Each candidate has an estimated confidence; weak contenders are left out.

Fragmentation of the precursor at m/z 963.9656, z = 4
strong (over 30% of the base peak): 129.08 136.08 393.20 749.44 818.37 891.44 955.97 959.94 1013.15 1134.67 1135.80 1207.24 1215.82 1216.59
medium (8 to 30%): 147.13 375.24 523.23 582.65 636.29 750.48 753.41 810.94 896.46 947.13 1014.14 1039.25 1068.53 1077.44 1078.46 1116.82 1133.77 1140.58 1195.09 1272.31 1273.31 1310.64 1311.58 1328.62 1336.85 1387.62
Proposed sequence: ATVHNLLTTTEELYNQNEFHGDEERFFELVEK (near certain)
Precursor mass error: +1.4 ppm; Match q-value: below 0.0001; Source protein: Tuberin (tsc2.L, A0A8J1LV85); Residues: 382-413; Observed mass: 3851.833 Da
Assigned peaks: y1-H2O (129.08) | immonium Y (136.08) | y1 (147.13) | y3 (375.24) | b5 (523.23) | b6 (636.29) | b7 (749.44) | b7 13C (750.48) | y19^3 (810.94) | y13^2 (818.37) | y21^3 or y14^2 (891.44) | y15^2 (955.97) | y16^2 (1013.15) | y17^2 (1077.44) | b21^2 (1207.24) | y19^2 (1215.82) | y20^2 (1272.31) | b12 (1310.64) | b12 13C (1311.58) | y21^2 (1336.85)

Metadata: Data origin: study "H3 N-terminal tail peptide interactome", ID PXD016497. The material is from Xenopus laevis. Experimental condition: material: egg extract; extract: biotinylated H3.3 N-terminal tail peptide pull-down, streptavidin beads. enzyme=trypsin. Spectra from Orbitrap Fusion, fragmentation method HCD. MS2 resolution: low (0.5 m/z tolerance).